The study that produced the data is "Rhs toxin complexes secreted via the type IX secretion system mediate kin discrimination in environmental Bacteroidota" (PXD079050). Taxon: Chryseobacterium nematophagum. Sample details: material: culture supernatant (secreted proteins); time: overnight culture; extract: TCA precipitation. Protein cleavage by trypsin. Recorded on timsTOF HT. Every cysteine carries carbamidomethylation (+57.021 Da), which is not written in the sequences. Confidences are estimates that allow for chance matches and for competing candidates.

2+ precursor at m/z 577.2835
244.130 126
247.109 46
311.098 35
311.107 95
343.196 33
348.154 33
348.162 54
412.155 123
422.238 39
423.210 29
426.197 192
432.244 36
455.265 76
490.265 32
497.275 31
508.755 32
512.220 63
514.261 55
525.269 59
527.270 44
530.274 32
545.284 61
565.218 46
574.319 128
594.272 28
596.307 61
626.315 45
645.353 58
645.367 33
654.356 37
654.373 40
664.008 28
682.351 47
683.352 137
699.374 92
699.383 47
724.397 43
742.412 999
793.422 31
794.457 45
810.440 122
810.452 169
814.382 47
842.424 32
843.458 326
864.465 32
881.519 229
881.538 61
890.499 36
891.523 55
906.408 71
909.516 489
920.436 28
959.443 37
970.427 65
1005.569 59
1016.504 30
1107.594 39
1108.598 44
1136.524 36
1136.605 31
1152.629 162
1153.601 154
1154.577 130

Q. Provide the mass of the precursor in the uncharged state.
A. 1152.552 Da; that is (m/z − 1.00728) times 2.

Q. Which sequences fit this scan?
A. M(ox)YTPAAADVAK
How sure: confident

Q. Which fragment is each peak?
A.
247.109	b2-CH4SO
311.107	b2
348.154	b3-CH4SO
412.155	b3
422.238	y9++
426.197	internal PAAAD
432.244	y4
525.269	internal PAAADV
545.284	precursor-CH4SO++
574.319	y6
645.353	y7
724.397	y8-H2O
742.412	y8
843.458	y9

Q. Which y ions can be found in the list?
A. y4, y6, y7, y8 and y9.

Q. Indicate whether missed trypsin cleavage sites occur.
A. No.